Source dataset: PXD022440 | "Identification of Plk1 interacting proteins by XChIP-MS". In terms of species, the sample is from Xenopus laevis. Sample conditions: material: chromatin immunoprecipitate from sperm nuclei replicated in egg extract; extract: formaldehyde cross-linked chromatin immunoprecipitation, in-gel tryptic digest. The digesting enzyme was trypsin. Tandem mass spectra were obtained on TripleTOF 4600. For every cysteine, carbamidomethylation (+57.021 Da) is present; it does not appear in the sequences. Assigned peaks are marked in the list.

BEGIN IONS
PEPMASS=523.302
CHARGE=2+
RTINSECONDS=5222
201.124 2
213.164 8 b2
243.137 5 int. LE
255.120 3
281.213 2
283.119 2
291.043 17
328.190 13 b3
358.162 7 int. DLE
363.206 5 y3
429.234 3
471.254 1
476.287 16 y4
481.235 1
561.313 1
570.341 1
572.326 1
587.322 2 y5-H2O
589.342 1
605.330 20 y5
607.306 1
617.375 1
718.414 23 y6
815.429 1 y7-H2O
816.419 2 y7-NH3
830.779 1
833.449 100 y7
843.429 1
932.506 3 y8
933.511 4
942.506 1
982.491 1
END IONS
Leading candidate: LVDLELTSR, probability 99%
PTMs: none
Calculated monoisotopic mass: 1044.5815 Da
Matched intensity: 81%
Bond coverage: 6 of 8
Stretches of unproven order: T7-R9